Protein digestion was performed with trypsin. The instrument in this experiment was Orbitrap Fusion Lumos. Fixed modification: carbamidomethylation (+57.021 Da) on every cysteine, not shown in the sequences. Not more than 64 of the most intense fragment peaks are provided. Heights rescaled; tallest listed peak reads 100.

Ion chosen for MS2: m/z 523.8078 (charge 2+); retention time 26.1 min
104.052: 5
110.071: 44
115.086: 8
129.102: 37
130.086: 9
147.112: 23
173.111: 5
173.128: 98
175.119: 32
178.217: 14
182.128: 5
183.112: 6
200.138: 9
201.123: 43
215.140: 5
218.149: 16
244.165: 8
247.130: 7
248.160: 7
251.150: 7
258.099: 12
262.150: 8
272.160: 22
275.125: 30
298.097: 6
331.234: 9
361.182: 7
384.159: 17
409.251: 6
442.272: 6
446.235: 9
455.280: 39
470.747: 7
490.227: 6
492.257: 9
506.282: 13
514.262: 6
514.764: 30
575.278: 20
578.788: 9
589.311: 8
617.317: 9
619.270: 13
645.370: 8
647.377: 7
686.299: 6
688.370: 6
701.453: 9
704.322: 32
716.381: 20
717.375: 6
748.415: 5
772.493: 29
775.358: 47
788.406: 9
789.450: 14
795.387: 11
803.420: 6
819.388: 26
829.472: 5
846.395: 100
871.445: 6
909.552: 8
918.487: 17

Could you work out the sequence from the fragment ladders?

Converting the precursor at m/z 523.8078 (2+) to neutral mass gives 1045.601 Da.

y ions: C-terminus first, starting mass water plus a proton (19.018):
y1 147.112: +128.094 = K
y2 218.149: +71.037 = A
y3 331.234: +113.085 = L/I
y ion 701.453: +370.219 = residues not identified by this step
y ion 772.493: +71.040 = A
y ion 909.552: +137.059 = H
Difference between MH+ and the last y ion: 137.06 = H

b series, reading in from the N-terminus, initial value a proton (1.007):
b2 275.125: +274.118 = a mass that would fit H + H
b ion 617.317: +342.192 = possibly R + W (order not shown)
b ion 716.381: +99.064 = V
b ion 829.472: +113.091 = L/I
End of the b ladder to MH+ - H2O: 199.13 = possibly A + K (order not shown)

Joining the ladders at b 617.317 and y 701.453: 271.15 = residues not identified by this step

Sequence with mass gaps: HHA[271.15]VLAK. L = Leu or Ile.

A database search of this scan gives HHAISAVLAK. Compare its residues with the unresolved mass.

271.15 Da is ISA, whose residues add up to 271.153.
The whole peptide comes to 1045.603 Da, against 1045.601 measured.

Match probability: 99%
Marked peaks: {"110.071": "imm(H)", "129.102": "y(1)-H2O", "130.086": "y(1)-NH3", "147.112": "y(1)", "200.138": "y(2)-H2O", "201.123": "y(2)-NH3", "218.149": "y(2)", "247.130": "a(2)", "272.160": "internal-AIS", "275.125": "b(2)", "331.234": "y(3)", "455.280": "y(9)++", "617.317": "b(6)", "701.453": "y(7)", "716.381": "b(7)", "772.493": "y(8)", "829.472": "b(8)", "909.552": "y(9)"}